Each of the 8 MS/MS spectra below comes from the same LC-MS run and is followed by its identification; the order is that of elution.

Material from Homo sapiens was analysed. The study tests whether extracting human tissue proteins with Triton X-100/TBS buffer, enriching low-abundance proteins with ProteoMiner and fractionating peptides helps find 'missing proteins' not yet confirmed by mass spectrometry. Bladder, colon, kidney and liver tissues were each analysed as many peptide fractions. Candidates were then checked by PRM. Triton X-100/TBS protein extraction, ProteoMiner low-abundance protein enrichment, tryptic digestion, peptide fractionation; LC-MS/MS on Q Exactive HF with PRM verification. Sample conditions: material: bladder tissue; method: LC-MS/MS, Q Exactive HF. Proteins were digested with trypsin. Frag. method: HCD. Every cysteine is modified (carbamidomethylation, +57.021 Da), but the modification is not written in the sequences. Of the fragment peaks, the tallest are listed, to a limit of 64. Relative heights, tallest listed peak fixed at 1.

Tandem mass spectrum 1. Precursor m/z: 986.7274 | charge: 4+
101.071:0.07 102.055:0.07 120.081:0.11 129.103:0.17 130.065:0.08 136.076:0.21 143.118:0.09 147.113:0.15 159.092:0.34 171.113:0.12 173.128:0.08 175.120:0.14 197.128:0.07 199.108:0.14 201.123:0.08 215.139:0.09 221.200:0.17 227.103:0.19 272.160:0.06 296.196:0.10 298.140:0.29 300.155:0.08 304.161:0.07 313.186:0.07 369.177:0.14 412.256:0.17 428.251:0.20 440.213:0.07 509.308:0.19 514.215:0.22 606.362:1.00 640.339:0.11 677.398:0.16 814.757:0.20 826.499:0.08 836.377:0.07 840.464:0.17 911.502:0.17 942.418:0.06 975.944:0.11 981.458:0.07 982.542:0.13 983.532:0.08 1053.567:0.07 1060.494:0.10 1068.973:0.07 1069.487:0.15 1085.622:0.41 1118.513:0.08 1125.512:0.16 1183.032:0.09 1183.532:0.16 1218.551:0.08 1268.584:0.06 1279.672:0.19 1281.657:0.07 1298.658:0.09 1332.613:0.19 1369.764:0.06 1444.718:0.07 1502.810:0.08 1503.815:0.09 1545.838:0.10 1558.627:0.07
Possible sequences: {"GLEPPEEEKNPYKEVYTDMWVEPEAAAYAPPPPAK picked at isotope +1": "strong"}
Explained intensity: 56% | Protein's organism: Homo sapiens | Observed mass: 3942.880 Da (M+1 peak)
Ions assigned: y6 at 606.362, imm. W at 159.092, internal-PEA at 298.140, imm. Y at 136.076, b22++ at 1332.613, y5 at 509.308, internal-EP at 227.103, y13 at 1279.672, y4 at 412.256, y1-H2O at 129.103, y8 at 840.464, y9 at 911.502, b19++ at 1125.512, y7 at 677.398, y1 at 147.113, internal-EP-CO at 199.108, internal-PEAA at 369.177, y10 at 982.542, b2 at 171.113, y13++ at 640.339, a2 at 143.118, y2-NH3 at 201.123, b3 at 300.155, b20++ at 1218.551, y11 at 1053.567, internal-PEAAA at 440.213, imm. E at 102.055, a3 at 272.160

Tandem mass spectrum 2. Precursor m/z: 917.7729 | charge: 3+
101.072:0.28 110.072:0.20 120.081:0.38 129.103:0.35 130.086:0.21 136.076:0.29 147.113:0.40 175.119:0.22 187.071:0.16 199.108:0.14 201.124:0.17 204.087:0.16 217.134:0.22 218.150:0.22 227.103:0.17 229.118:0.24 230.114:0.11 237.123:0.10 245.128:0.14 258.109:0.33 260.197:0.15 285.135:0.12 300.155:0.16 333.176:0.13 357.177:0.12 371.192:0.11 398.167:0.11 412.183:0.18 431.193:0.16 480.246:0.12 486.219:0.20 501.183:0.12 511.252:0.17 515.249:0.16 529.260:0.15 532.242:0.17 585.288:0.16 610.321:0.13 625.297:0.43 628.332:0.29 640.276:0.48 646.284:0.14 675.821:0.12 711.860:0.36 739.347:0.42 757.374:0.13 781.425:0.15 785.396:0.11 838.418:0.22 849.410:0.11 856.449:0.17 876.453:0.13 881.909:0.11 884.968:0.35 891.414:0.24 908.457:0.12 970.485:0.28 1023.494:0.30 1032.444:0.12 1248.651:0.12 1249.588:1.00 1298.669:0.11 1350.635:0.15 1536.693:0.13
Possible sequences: {"IDATQVEVNPFGETPEGQVVCFDAK picked at isotope +1": "strong"}
Explained intensity: 66% | Protein's organism: Homo sapiens | Observed mass: 2750.297 Da (M+1 peak)
Ions assigned: y11 at 1249.588, y5 at 640.276, y11++ at 625.297, y6 at 739.347, y1 at 147.113, imm. F at 120.081, y1-H2O at 129.103, y9 at 1023.494, b6 at 628.332, imm. Q at 101.072, b9 at 970.485, b2 at 229.118, y7 at 838.418, y2 at 218.150, internal-PF-CO at 217.134, y1-NH3 at 130.086, internal-PEGQ at 412.183, internal-PFGET at 532.242, b8 at 856.449, a2 at 201.124, b5-H2O at 511.252, internal-PE at 227.103, internal-PFGE at 431.193, b3 at 300.155, internal-DA at 187.071, b5 at 529.260, y12 at 1350.635, internal-PF at 245.128, internal-TP at 199.108, b6-H2O at 610.321, y3 at 333.176, y14 at 1536.693, b7 at 757.374, internal-QVE at 357.177, y4 at 480.246, y12++ at 675.821, y16-H2O++ at 881.909, internal-TQ at 230.114

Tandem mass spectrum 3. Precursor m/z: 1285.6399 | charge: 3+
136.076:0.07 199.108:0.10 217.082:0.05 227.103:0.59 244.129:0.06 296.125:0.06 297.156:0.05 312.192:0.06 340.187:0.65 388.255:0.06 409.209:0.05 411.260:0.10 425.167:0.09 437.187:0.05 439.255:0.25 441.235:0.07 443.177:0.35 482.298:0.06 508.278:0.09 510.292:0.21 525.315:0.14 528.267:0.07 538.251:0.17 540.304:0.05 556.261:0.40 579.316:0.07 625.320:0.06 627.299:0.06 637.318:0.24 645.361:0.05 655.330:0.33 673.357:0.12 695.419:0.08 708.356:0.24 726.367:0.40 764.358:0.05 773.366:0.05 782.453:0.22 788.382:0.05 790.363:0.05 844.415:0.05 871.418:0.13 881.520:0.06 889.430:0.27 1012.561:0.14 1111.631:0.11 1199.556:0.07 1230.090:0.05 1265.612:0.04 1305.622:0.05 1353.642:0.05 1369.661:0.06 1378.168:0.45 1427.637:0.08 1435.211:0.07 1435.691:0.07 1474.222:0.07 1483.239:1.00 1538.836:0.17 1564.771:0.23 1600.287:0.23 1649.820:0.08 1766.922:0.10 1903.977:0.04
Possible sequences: {"DTPELVAYPLPQASSSYMHGGNPSGSVVMVSGLHQLK picked at isotope +1": "strong"}
Explained intensity: 86% | Protein's organism: Homo sapiens | Observed mass: 3853.898 Da (M+1 peak)
Ions assigned: y29++ at 1483.239, internal-PEL at 340.187, internal-PE at 227.103, y27++ at 1378.168, b7 at 726.367, b5 at 556.261, b4 at 443.177, b6 at 655.330, b8 at 889.430, internal-PELV at 439.255, b7-H2O at 708.356, b6-H2O at 637.318, y30++ at 1564.771, y31++ at 1600.287, y7 at 782.453, internal-PELVA at 510.292, b5-H2O at 538.251, y15 at 1538.836, y4 at 525.315, y9 at 1012.561, b8-H2O at 871.418, internal-PELVAY at 673.357, y10 at 1111.631, internal-TP at 199.108, y18 at 1766.922, b4-H2O at 425.167, y32++ at 1649.820, y6 at 695.419, a5 at 528.267, y29-H2O++ at 1474.222, imm. Y at 136.076, internal-TPEL at 441.235, y3 at 388.255, b3-H2O at 296.125, y8 at 881.520, y27-NH3++ at 1369.661, internal-GSV at 244.129, internal-PQA at 297.156, y24++ at 1230.090, b2 at 217.082, y25++ at 1265.612, y19 at 1903.977

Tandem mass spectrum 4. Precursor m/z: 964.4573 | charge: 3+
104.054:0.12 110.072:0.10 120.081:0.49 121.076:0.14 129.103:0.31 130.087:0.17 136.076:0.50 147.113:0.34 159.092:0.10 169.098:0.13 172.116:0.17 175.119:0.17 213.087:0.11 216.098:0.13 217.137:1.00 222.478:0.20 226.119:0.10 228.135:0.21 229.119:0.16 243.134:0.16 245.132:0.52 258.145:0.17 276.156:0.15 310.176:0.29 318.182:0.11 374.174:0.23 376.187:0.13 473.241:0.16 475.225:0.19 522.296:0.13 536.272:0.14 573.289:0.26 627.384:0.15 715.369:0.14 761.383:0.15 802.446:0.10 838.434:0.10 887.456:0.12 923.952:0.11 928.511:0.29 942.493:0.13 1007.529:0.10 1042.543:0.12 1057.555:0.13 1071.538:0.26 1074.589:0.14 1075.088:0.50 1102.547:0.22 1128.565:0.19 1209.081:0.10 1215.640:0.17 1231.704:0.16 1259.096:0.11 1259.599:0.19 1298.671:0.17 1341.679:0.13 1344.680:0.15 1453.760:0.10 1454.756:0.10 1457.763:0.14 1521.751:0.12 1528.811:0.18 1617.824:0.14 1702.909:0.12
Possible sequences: {"MLETCGDAENQLALELSQHEVFVEK picked at isotope +1": "strong"}
Explained intensity: 50% | Protein's organism: Homo sapiens | Observed mass: 2890.350 Da (M+1 peak)
Ions assigned: a2 at 217.137, b2 at 245.132, imm. F at 120.081, y1 at 147.113, y1-H2O at 129.103, b3 at 374.174, y9 at 1102.547, y20++ at 1128.565, b4 at 475.225, y22++ 13C at 1259.599, y13 at 1528.811, y10 at 1215.640, y1-NH3 at 130.087, y2-H2O at 258.145, internal-LE at 243.134, internal-EV at 229.119, y11 at 1344.680, y2 at 276.156, y12 at 1457.763, y16++ at 942.493, y4 at 522.296, internal-EVF at 376.187, internal-SQ at 216.098, imm. M at 104.054, y7 at 887.456, y18++ at 1042.543, y22++ at 1259.096, imm. H at 110.072

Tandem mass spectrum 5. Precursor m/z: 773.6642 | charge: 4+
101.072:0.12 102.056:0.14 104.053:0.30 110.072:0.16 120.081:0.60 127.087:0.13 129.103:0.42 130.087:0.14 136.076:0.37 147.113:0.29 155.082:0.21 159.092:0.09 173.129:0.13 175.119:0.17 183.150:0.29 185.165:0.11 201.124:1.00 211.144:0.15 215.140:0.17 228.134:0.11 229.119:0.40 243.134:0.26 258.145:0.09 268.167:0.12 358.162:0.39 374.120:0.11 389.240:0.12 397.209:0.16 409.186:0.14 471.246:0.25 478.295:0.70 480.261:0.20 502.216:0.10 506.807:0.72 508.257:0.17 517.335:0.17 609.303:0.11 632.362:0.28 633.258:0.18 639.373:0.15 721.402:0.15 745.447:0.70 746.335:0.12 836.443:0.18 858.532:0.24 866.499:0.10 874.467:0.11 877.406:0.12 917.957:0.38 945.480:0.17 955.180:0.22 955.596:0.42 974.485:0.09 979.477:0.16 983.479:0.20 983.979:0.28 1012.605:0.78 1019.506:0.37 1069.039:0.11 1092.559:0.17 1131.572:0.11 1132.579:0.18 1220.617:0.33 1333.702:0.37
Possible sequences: {"DIEIIHEELQLKDEEMIGPIIDKLEK picked at isotope +1": "strong"}
Explained intensity: 69% | Protein's organism: Homo sapiens | Observed mass: 3090.628 Da (M+1 peak)
Ions assigned: a2 at 201.124, y9 at 1012.605, y9++ at 506.807, y6 at 745.447, y8++ at 478.295, y1-H2O at 129.103, b2 at 229.119, b3 at 358.162, b15++ at 917.957, b11 at 1333.702, b10 at 1220.617, imm. M at 104.053, internal-PI-CO at 183.150, y1 at 147.113, b16++ 13C at 983.979, y5 at 632.362, internal-IE at 243.134, b4 at 471.246, y7 at 858.532, internal-GP at 155.082, b16++ at 983.479, y21+++ at 836.443, y4 at 517.335, internal-IE-CO at 215.140, b9 at 1092.559, b8 at 979.477, imm. H at 110.072, internal-PI at 211.144, imm. E at 102.056, y1-NH3 at 130.087, internal-GP-CO at 127.087, imm. Q at 101.072, y3 at 389.240, internal-IGP at 268.167, internal-DEE at 374.120, internal-KDEE at 502.216, y2-H2O at 258.145

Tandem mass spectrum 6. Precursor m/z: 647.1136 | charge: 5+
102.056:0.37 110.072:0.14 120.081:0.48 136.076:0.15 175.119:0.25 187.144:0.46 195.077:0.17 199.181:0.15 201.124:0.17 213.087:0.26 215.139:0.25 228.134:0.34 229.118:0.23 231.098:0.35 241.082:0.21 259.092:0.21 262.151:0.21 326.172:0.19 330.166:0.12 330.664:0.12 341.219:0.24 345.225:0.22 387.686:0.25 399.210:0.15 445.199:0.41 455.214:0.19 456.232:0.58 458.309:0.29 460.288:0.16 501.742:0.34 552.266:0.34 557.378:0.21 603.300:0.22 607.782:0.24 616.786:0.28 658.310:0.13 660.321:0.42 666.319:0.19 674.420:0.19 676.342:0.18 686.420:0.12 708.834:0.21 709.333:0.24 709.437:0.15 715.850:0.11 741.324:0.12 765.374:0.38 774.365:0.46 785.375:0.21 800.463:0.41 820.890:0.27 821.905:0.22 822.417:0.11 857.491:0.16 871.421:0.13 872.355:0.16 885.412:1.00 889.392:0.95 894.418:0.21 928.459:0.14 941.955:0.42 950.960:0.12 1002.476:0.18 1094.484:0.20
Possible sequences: {"EEITMEHLEPHLQAEIVETIDNGFGHSR": "very strong"}
Explained intensity: 68% | Protein's organism: Homo sapiens | Observed mass: 3230.532 Da
Ions assigned: b15-H2O++ at 885.412, y8 at 889.392, y4 at 456.232, imm. F at 120.081, y7 at 774.365, internal-IT-CO at 187.144, b16-H2O++ at 941.955, y6 at 660.321, y8++ at 445.199, a1 at 102.056, a2 at 231.098, y9++ at 501.742, y10++ at 552.266, y11++ at 616.786, b14-H2O++ at 820.890, y7++ at 387.686, y1 at 175.119, internal-IT at 215.139, y11-H2O++ at 607.782, internal-VE at 229.118, y5 at 603.300, b2 at 259.092, y2 at 262.151, b15++ at 894.418, b13-H2O++ at 785.375, b2-H2O at 241.082, b9-H2O at 1094.484, b4-H2O at 455.214, y12++ at 666.319, internal-PHLQAE at 676.342, y9 at 1002.476, internal-VE-CO at 201.124, y3 at 399.210, imm. H at 110.072, y6++ at 330.664, internal-VET at 330.166, b16++ at 950.960
Further peaks fit a co-eluting peptide: LNIISNLDCVNEVIGIR (3+), giving b2 at 228.134, b3 at 341.219, y3 at 345.225, y4 at 458.309, y5 at 557.378, y6 at 686.420, y7 at 800.463

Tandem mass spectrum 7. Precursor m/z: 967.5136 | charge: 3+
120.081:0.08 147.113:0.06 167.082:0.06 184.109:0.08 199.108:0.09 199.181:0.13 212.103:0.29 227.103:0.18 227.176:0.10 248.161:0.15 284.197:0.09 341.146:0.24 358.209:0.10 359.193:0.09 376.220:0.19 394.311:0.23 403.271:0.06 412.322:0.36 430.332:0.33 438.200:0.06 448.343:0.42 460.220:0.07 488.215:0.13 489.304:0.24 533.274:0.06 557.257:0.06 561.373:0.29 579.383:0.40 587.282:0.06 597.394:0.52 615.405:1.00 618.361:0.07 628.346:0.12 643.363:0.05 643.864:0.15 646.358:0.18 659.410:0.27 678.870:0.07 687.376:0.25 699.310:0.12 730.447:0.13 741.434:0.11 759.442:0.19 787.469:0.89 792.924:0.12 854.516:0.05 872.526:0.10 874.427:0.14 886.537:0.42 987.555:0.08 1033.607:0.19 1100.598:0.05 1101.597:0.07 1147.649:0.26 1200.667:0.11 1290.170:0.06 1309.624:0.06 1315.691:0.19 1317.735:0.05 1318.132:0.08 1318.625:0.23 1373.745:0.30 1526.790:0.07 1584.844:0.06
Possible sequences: {"LLGFGSALLDNVDPNPENFVGAGIIQTK picked at isotope +1": "strong"}
Explained intensity: 58% | Protein's organism: Homo sapiens | Observed mass: 2899.519 Da (M+1 peak)
Ions assigned: y8 at 787.469, y9 at 886.537, y13 at 1373.745, internal-PN at 212.103, y6 at 659.410, y11 at 1147.649, y13++ at 687.376, internal-NPE at 341.146, y4 at 489.304, y10 at 1033.607, b8 at 759.442, b13 at 1315.691, y3 at 376.220, b7 at 646.358, internal-PE at 227.103, y2 at 248.161, a2 at 199.181, internal-PENF at 488.215, y7 at 730.447, y15++ at 792.924, b7-H2O at 628.346, internal-PNPENF at 699.310, b12 at 1200.667, b8-H2O at 741.434, y3-H2O at 358.209, b2 at 227.176, b9 at 872.526, y3-NH3 at 359.193, internal-PE-CO at 199.108, b3 at 284.197, imm. F at 120.081, b10 at 987.555, internal-PN-CO at 184.109, b15 at 1526.790, b11 at 1101.597, a7 at 618.361, y1 at 147.113, internal-PENFV at 587.282, internal-PNPE at 438.200, y15 at 1584.844, b9-H2O at 854.516

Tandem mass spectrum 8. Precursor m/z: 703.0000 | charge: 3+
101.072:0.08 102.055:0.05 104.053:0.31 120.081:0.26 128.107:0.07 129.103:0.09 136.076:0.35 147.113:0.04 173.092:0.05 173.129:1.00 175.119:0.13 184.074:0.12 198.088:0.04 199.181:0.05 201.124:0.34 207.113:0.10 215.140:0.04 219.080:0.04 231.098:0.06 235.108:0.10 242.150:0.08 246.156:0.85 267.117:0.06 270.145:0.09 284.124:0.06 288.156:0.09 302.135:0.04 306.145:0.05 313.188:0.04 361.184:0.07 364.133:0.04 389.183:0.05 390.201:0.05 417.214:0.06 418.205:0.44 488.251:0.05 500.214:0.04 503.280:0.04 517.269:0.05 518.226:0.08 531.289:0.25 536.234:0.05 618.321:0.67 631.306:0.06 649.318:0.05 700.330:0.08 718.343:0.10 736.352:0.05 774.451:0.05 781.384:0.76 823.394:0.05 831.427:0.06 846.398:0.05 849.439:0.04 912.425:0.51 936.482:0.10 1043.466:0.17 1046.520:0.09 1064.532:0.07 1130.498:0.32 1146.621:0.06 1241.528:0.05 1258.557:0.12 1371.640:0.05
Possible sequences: {"SISFATELQSMMYSLGDAR": "very strong"}
Explained intensity: 85% | Protein's organism: Homo sapiens | Observed mass: 2105.978 Da
Ions assigned: a2 at 173.129, y2 at 246.156, y7 at 781.384, y6 at 618.321, y8 at 912.425, y4 at 418.205, imm. Y at 136.076, b2 at 201.124, y10 at 1130.498, imm. M at 104.053, imm. F at 120.081, y5 at 531.289, y9 at 1043.466, y1 at 175.119, y11 at 1258.557, internal-SF at 235.108, b7-H2O at 718.343, internal-SF-CO at 207.113, b3-H2O at 270.145, b3 at 288.156, b10-H2O at 1046.520, internal-LQ at 242.150, imm. Q at 101.072, y3 at 361.184, b10 at 1064.532, internal-TE at 231.098, b8-H2O at 831.427, b4-H2O at 417.214, internal-ATE-H2O at 284.124, b7 at 736.352, internal-SFA at 306.145, imm. E at 102.055, b5-H2O at 488.251, y12 at 1371.640, internal-AT at 173.092, y11-NH3 at 1241.528, internal-ATE at 302.135, internal-SM at 219.080, b8 at 849.439